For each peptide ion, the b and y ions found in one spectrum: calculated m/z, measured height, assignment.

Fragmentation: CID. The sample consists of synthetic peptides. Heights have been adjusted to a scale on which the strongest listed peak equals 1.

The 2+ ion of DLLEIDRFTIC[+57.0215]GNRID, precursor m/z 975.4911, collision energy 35
- 342.202/0.01 (b3)
- 403.230/0.01 (y3)
- 471.245/0.03 (b4)
- 501.766/0.02 (b8++)
- 517.273/0.01 (y4)
- 574.294/0.01 (y5)
- 584.329/0.01 (b5)
- 626.317/0.54 (y10++)
- 699.356/0.02 (b6)
- 717.358/0.01 (b12++)
- 734.325/0.05 (y6)
- 740.372/0.08 (y12++)
- 774.380/0.01 (b13++)
- 804.894/0.03 (y13++)
- 847.409/0.07 (y7)
- 852.430/0.34 (b14++)
- 855.457/0.04 (b7)
- 861.436/0.09 (y14++)
- 908.972/0.32 (b15++)
- 917.978/1.00 (y15++)
- 948.457/0.13 (y8)
- 1002.525/0.01 (b8)
- 1095.525/0.07 (y9)
- 1103.573/0.03 (b9)
- 1216.657/0.05 (b10)
- 1251.626/0.02 (y10)
- 1366.653/0.01 (y11)
- 1376.688/0.03 (b11)
- 1433.709/0.01 (b12)
- 1479.737/0.01 (y12)
- 1547.752/0.01 (b13)

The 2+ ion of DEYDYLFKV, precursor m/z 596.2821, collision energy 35
- 245.077/0.27 (b2)
- 246.181/0.26 (y2)
- 335.202/0.01 (y5++)
- 393.250/0.18 (y3)
- 408.140/0.07 (b3)
- 474.247/0.05 (y7++)
- 506.334/0.11 (y4)
- 523.167/0.09 (b4)
- 537.743/0.50 (b8++)
- 669.397/0.10 (y5)
- 686.230/0.13 (b5)
- 784.424/0.20 (y6)
- 799.314/0.29 (b6)
- 946.383/1.00 (b7)
- 947.487/0.99 (y7)
- 1074.478/0.29 (b8)
- 1076.530/0.01 (y8)

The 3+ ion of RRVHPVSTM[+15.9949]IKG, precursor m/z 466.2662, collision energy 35
- 157.108/0.01 (b2++)
- 159.113/0.01 (y3++)
- 204.134/0.13 (y2)
- 275.172/0.07 (b4++)
- 313.210/0.01 (b2)
- 317.218/0.03 (y3)
- 323.698/0.03 (b5++)
- 373.233/0.04 (b6++)
- 412.278/0.02 (b3)
- 416.749/0.04 (b7++)
- 424.731/0.16 (y8++)
- 467.272/0.01 (b8++)
- 493.260/0.02 (y9++)
- 540.790/0.81 (b9++)
- 549.337/0.06 (b4)
- 565.301/0.64 (y5)
- 597.332/1.00 (b10++)
- 652.333/0.04 (y6)
- 751.402/0.01 (y7)
- 848.455/0.02 (y8)
- 985.514/0.01 (y9)
- 1080.573/0.01 (b9)

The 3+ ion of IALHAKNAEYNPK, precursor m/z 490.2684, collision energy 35
- 147.113/0.02 (y1)
- 185.128/0.14 (b2)
- 218.139/0.02 (b4++)
- 244.166/0.04 (y2)
- 261.140/0.02 (y4++)
- 298.213/0.03 (b3)
- 317.705/0.02 (b6++)
- 325.661/0.01 (y5++)
- 358.208/0.02 (y3)
- 361.179/0.02 (y6++)
- 374.727/0.05 (b7++)
- 410.245/0.09 (b8++)
- 418.201/0.06 (y7++)
- 435.271/0.10 (b4)
- 474.767/0.19 (b9++)
- 482.248/0.31 (y8++)
- 506.309/0.06 (b5)
- 517.767/0.29 (y9++)
- 521.272/0.19 (y4)
- 556.298/0.02 (b10++)
- 586.296/0.72 (y10++)
- 613.320/0.07 (b11++)
- 634.404/0.21 (b6)
- 642.838/1.00 (y11++)
- 650.314/0.15 (y5)
- 661.846/0.04 (b12++)
- 678.357/0.67 (y12++)
- 721.352/0.12 (y6)
- 748.446/0.01 (b7)
- 819.484/0.01 (b8)
- 835.394/0.09 (y7)
- 948.526/0.01 (b9)
- 963.489/0.01 (y8)
- 1034.526/0.03 (y9)
- 1111.589/0.01 (b10)
- 1225.632/0.01 (b11)

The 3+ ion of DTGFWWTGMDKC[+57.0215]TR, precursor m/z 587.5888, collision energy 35
- 175.119/0.01 (y1)
- 217.082/0.07 (b2)
- 274.103/0.02 (b3)
- 276.167/0.01 (y2)
- 282.650/0.01 (y4++)
- 340.163/0.01 (y5++)
- 405.683/0.01 (y6++)
- 421.172/0.06 (b4)
- 434.194/0.04 (y7++)
- 436.197/0.01 (y3)
- 484.718/0.05 (y8++)
- 564.292/0.01 (y4)
- 577.758/0.30 (y9++)
- 607.251/0.04 (b5)
- 663.285/0.01 (b11++)
- 670.797/0.70 (y10++)
- 679.319/0.01 (y5)
- 743.300/0.01 (b12++)
- 744.332/0.14 (y11++)
- 772.842/1.00 (y12++)
- 793.330/0.01 (b6)
- 793.824/0.01 (b13++)
- 810.360/0.01 (y6)
- 823.366/0.01 (y13++)
- 867.381/0.01 (y7)
- 894.378/0.01 (b7)
- 951.400/0.01 (b8)
- 968.429/0.01 (y8)
- 1082.440/0.01 (b9)
- 1197.467/0.01 (b10)
- 1325.562/0.01 (b11)

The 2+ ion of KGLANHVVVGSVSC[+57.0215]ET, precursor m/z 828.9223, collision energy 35
- 249.108/0.01 (y2)
- 299.208/0.01 (b3)
- 370.245/0.01 (b4)
- 409.139/0.04 (y3)
- 410.245/0.03 (b8++)
- 484.288/0.02 (b5)
- 488.290/0.01 (b10++)
- 496.171/0.02 (y4)
- 531.806/0.02 (b11++)
- 581.341/0.05 (b12++)
- 587.282/0.01 (y11++)
- 595.239/0.03 (y5)
- 621.347/0.08 (b6)
- 644.304/0.03 (y12++)
- 682.271/0.03 (y6)
- 704.872/0.08 (b14++)
- 720.415/0.16 (b7)
- 736.364/0.05 (y14++)
- 739.293/0.12 (y7)
- 769.393/0.66 (b15++)
- 819.484/1.00 (b8)
- 838.361/0.02 (y8)
- 918.552/0.28 (b9)
- 937.430/0.10 (y9)
- 975.573/0.04 (b10)
- 1036.498/0.03 (y10)
- 1062.605/0.05 (b11)
- 1161.674/0.14 (b12)
- 1173.557/0.01 (y11)
- 1248.706/0.05 (b13)
- 1287.600/0.02 (y12)
- 1358.637/0.01 (y13)
- 1408.737/0.03 (b14)
- 1528.742/0.01 (y15)
- 1537.779/0.01 (b15)

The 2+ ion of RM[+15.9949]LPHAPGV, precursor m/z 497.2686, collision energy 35
- 175.108/0.01 (y2)
- 257.644/0.01 (b4++)
- 272.160/0.78 (y3)
- 289.158/0.01 (y6++)
- 304.144/0.01 (b2)
- 326.173/0.09 (b5++)
- 343.198/0.15 (y4)
- 345.700/0.01 (y7++)
- 361.692/0.13 (b6++)
- 410.218/0.04 (b7++)
- 417.228/0.06 (b3)
- 419.218/0.01 (y8++)
- 438.729/0.10 (b8++)
- 480.257/0.01 (y5)
- 514.281/0.01 (b4)
- 577.309/0.04 (y6)
- 651.340/0.18 (b5)
- 690.393/0.01 (y7)
- 722.377/1.00 (b6)
- 819.429/0.01 (b7)
- 837.429/0.01 (y8)
- 876.451/0.01 (b8)

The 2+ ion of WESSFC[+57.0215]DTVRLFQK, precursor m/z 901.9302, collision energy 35
- 275.171/0.03 (y2)
- 316.129/0.04 (b2)
- 403.161/0.07 (b3)
- 422.240/0.19 (y3)
- 446.274/0.10 (y7++)
- 490.193/0.02 (b4)
- 535.324/0.09 (y4)
- 583.803/0.06 (y9++)
- 637.262/0.09 (b5)
- 657.337/0.08 (y10++)
- 691.314/0.42 (b11++)
- 691.425/0.42 (y5)
- 744.369/1.00 (y12++)
- 764.848/0.10 (b12++)
- 790.493/0.18 (y6)
- 808.891/0.23 (y13++)
- 828.877/0.34 (b13++)
- 891.541/0.55 (y7)
- 912.319/0.07 (b7)
- 1006.568/0.18 (y8)
- 1112.435/0.06 (b9)
- 1166.599/0.28 (y9)
- 1268.536/0.16 (b10)
- 1313.667/0.17 (y10)
- 1381.620/0.15 (b11)
- 1400.699/0.08 (y11)
- 1487.731/0.22 (y12)
- 1528.689/0.39 (b12)
- 1616.774/0.01 (y13)
- 1656.748/0.07 (b13)

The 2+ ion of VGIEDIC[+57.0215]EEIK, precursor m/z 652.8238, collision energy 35
- 260.197/0.11 (y2)
- 270.181/0.09 (b3)
- 339.660/0.01 (y5++)
- 389.239/0.08 (y3)
- 396.202/0.01 (y6++)
- 399.224/0.14 (b4)
- 453.715/0.01 (y7++)
- 514.251/0.22 (b5)
- 518.237/0.22 (y8++)
- 518.282/0.22 (y4)
- 574.779/0.44 (y9++)
- 603.290/0.07 (y10++)
- 627.335/0.17 (b6)
- 678.313/0.92 (y5)
- 787.365/0.06 (b7)
- 791.397/0.41 (y6)
- 906.424/1.00 (y7)
- 916.408/0.08 (b8)
- 1035.466/0.98 (y8)
- 1045.451/0.21 (b9)
- 1148.550/0.05 (y9)
- 1158.535/0.31 (b10)
- 1205.572/0.16 (y10)